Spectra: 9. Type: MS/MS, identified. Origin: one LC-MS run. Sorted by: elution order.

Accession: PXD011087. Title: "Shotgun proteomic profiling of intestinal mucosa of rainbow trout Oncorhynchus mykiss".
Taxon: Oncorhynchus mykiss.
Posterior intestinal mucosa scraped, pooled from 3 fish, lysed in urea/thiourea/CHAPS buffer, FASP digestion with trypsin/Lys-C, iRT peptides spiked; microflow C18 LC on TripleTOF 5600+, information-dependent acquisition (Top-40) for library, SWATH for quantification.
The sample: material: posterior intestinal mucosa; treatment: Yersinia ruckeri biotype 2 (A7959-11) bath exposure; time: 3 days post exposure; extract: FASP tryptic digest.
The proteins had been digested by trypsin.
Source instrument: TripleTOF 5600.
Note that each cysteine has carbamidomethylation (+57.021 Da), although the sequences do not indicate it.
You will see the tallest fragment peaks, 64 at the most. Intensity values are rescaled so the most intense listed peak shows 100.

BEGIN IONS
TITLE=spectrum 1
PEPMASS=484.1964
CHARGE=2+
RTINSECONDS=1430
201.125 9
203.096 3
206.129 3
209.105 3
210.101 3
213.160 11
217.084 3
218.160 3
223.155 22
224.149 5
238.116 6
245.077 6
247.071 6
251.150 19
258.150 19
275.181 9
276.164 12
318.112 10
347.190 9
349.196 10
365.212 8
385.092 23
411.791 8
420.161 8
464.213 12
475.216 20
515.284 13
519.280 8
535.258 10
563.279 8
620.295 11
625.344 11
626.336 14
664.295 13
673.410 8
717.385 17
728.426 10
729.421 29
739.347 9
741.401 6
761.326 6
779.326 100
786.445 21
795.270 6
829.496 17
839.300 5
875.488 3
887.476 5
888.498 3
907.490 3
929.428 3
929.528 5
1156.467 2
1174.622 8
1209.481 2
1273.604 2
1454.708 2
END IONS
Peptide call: GMDEADMAK (confidence 0.99)
Residues the ladder does not order: G1-M2, M7-K9
Interpreted peaks: 201.125 [y2-NH3]; 318.112 [int ADM]; 349.196 [y3]; 464.213 [y4]; 535.258 [y5]; 664.295 [y6]; 761.326 [y7-H2O]; 779.326 [y7]

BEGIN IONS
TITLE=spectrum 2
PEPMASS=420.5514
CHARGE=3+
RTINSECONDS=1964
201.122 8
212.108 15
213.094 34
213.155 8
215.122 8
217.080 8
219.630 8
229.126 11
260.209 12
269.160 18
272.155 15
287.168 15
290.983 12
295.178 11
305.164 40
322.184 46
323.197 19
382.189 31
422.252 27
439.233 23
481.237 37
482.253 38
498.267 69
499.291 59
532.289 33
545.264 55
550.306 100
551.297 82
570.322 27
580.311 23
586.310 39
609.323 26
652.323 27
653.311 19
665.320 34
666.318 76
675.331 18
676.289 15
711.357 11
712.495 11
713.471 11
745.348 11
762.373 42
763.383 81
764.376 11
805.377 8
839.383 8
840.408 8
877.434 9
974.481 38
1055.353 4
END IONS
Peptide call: TGKPNPDEVFR (confidence 0.99)
Residues the ladder does not order: T1-G2, P4-N5, F10-R11
Interpreted peaks: 269.160 [b3-H2O]; 287.168 [b3]; 305.164 [y2-NH3]; 322.184 [y2]; 481.237 [b5-NH3]; 498.267 [b5]; 532.289 [y4-H2O]; 550.306 [y4]; 551.297 [y9^2]; 665.320 [y5]; 745.348 [y6-NH3]; 762.373 [y6]; 839.383 [b8]

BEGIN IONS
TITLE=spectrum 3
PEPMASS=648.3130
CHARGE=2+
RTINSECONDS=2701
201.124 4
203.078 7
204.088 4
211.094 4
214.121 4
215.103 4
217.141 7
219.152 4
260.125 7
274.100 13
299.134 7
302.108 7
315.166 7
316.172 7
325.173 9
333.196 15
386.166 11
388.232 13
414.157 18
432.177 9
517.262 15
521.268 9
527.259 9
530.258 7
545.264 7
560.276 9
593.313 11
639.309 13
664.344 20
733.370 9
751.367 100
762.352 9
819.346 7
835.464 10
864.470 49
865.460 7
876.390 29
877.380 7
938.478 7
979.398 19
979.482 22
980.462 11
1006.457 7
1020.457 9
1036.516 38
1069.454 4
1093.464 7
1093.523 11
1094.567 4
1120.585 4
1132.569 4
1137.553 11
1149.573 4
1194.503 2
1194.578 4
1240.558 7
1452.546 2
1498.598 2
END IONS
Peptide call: TGTGDISFENVR (confidence 0.99)
Residues the ladder does not order: F8-E9, N10-R12
Interpreted peaks: 201.124 [int IS]; 214.121 [int NV]; 260.125 [b3]; 299.134 [b4-H2O]; 388.232 [y3]; 414.157 [b5-H2O]; 432.177 [b5]; 517.262 [a6]; 545.264 [b6]; 560.276 [y10-H2O^2]; 639.309 [p-H2O^2]; 664.344 [y5]; 733.370 [y6-H2O]; 751.367 [y6]; 864.470 [y7]; 979.482 [y8]; 1036.516 [y9]; 1137.553 [y10]; 1194.578 [y11]

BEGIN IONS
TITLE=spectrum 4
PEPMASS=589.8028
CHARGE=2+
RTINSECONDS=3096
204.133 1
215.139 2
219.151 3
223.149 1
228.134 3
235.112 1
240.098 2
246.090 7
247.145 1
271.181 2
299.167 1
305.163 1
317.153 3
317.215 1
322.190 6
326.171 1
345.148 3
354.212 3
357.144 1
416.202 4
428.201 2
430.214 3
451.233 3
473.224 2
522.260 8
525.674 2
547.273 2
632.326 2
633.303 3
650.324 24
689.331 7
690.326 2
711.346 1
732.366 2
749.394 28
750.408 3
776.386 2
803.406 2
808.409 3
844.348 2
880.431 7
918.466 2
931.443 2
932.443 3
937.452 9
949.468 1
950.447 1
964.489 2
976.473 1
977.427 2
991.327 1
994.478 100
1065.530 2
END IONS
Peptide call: AIGGMVQAEFR (confidence 0.99)
Residues the ladder does not order: A1-I2, F10-R11
Interpreted peaks: 228.134 [int VQ]; 246.090 [int GGM]; 299.167 [b4]; 305.163 [y2-NH3]; 317.153 [y5-NH3^2]; 322.190 [y2]; 430.214 [b5]; 451.233 [y3]; 522.260 [y4]; 632.326 [y5-H2O]; 633.303 [y5-NH3]; 650.324 [y5]; 711.346 [b8-NH3]; 732.366 [y6-NH3]; 749.394 [y6]; 880.431 [y7]; 937.452 [y8]; 976.473 [y9-H2O]; 994.478 [y9]

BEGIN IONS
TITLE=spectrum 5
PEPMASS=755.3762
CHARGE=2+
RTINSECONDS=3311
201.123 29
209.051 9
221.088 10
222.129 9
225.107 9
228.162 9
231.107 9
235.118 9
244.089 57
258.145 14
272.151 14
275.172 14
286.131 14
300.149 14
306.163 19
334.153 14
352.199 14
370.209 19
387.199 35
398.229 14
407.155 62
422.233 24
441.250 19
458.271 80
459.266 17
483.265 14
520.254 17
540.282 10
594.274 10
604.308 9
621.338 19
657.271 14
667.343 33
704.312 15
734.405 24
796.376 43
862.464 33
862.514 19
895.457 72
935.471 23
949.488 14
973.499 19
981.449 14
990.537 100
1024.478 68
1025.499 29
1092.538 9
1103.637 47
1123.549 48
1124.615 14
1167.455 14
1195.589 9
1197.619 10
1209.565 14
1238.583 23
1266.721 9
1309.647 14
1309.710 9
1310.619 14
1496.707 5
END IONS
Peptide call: SLADVEVEYTVER (confidence 0.99)
Residues the ladder does not order: S1-L2, Y9-R13
Interpreted peaks: 201.123 [b2]; 667.343 [y5]; 796.376 [y6]; 895.457 [y7]; 1024.478 [y8]; 1123.549 [y9]; 1238.583 [y10]; 1309.647 [y11]

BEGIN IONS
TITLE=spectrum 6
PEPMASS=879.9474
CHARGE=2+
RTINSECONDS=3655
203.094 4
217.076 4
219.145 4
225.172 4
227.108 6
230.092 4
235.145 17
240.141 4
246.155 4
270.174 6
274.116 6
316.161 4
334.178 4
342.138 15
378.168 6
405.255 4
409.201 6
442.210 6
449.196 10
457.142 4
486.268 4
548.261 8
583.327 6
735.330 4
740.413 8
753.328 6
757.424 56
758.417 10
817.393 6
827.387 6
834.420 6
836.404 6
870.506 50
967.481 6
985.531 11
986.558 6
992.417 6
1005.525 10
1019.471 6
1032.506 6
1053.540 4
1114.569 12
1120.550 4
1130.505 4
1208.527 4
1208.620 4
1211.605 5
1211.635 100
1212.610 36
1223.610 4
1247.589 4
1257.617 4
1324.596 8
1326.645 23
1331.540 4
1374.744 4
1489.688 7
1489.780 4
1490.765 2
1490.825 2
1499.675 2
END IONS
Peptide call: VAVYDPEDLPGSEVIR (confidence 0.90)
Residues the ladder does not order: V1-V3, P10-R16
Interpreted peaks: 334.178 [int AVY]; 378.168 [int VYD]; 548.261 [b5]; 757.424 [y7]; 870.506 [y8]; 985.531 [y9]; 1114.569 [y10]; 1211.635 [y11]; 1326.645 [y12]; 1489.688 [y13]

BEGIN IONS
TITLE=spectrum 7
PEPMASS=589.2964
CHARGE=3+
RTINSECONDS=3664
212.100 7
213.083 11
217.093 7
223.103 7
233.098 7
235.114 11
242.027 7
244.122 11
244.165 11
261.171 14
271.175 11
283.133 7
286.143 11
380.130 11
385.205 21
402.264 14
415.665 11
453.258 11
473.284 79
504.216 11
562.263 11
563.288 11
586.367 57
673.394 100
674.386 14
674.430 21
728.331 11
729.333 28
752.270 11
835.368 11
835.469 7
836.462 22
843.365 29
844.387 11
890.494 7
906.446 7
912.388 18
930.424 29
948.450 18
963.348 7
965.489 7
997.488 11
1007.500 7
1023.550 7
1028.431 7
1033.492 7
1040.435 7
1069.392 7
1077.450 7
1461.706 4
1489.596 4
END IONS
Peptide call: ALFHMENSYSIANIR (confidence 0.90)
Residues the ladder does not order: A1-E6, A12-R15
Interpreted peaks: 271.175 [y2-NH3]; 473.284 [y4]; 586.367 [y5]; 673.394 [y6]; 729.333 [b6]; 836.462 [y7]; 843.365 [b7]; 912.388 [b8-H2O]; 930.424 [b8]

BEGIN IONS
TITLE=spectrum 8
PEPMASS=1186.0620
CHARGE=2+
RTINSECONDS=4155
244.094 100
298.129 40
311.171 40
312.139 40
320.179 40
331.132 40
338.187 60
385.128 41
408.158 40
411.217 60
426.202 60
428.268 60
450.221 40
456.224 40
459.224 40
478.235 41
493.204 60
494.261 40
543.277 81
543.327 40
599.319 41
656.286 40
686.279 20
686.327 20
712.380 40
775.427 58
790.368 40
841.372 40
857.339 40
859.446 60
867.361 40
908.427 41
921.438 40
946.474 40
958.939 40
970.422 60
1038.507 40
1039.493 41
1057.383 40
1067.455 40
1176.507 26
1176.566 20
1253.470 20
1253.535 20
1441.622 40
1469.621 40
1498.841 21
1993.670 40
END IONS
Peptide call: GADLVSIHNMEEESFLSTYTK (confidence 0.90)
Residues the ladder does not order: G1-D3, L4-S6, I7-M10, L16-T18, Y19-K21
Interpreted peaks: 244.094 [b3]; 411.217 [y3]; 494.261 [y4-H2O]; 543.277 [b6]; 712.380 [y6]; 859.446 [y7]; 921.438 [b17-H2O^2]; 946.474 [y8]; 1038.507 [b10]

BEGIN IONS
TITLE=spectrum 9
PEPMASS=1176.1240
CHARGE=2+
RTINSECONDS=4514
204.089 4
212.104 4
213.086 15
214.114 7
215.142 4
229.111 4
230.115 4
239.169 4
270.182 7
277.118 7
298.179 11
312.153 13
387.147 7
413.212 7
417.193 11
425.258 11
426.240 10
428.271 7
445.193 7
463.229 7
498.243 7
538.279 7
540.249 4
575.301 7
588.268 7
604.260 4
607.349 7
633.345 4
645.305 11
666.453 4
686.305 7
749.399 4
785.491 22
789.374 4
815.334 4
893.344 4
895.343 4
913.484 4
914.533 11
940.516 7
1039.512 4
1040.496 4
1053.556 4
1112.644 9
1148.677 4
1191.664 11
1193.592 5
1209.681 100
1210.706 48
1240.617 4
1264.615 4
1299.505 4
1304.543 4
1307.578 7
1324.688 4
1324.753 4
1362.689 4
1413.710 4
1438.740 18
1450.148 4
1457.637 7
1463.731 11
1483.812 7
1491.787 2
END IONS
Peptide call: FEVPDVLINDPPTEPLSLLSR (confidence 0.90)
Residues the ladder does not order: F1-E2, V3-D5, V6-I8, P12-T13, P15-R21
Interpreted peaks: 277.118 [b2]; 312.153 [int VPD]; 588.268 [b5]; 785.491 [y7]; 914.533 [y8]; 1112.644 [y10]; 1191.664 [y11-H2O]; 1209.681 [y11]; 1324.688 [y12]; 1438.740 [y13]